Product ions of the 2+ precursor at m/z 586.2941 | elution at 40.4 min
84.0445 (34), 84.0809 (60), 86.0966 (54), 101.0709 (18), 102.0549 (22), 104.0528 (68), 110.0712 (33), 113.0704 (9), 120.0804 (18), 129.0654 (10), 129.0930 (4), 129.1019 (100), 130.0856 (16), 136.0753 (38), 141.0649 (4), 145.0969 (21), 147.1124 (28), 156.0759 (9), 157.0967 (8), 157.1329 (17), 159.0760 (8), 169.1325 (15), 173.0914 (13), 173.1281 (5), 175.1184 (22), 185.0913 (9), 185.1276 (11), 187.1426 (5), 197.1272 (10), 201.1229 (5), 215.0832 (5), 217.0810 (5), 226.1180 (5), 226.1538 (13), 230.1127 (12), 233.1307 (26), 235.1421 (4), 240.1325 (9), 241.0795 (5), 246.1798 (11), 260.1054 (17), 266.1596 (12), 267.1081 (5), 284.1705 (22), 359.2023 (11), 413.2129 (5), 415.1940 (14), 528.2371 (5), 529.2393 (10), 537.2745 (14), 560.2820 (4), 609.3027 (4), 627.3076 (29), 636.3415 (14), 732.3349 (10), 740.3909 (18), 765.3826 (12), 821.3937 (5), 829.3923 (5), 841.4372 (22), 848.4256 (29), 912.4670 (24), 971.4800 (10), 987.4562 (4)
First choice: AGMATIVDEHK [99%]
Chemical formula: C49H82N14O17S | Monoisotopic mass: 1170.5703 Da | Matched intensity: 56% | Bonds covered: 9 of 10 | Organism: Mytilus edulis
Peak labels: 84.0445 imm E-H2O; 84.0809 imm K-NH3; 86.0966 imm L/I; 101.0709 a2; 102.0549 imm E; 104.0528 imm M; 110.0712 imm H; 129.0654 b2; 129.1019 y1-H2O; 130.0856 y1-NH3; 147.1124 y1; 260.1054 b3; 266.1596 y2-H2O; 284.1705 y2; 413.2129 y3; 528.2371 y4; 609.3027 y5-H2O; 627.3076 y5; 740.3909 y6; 841.4372 y7; 912.4670 y8

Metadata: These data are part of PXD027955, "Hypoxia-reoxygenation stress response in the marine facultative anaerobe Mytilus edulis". The sample analysed here came from Mytilus edulis. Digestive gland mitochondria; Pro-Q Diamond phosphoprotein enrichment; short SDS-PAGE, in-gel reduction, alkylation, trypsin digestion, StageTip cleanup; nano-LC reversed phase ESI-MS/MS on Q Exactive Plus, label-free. Recorded for this sample: material: digestive gland mitochondria; extract: phosphoprotein enrichment; treatment: hypoxia-reoxygenation (10 min anoxia, 15 min reoxygenation). Peptides were generated by digestion with trypsin.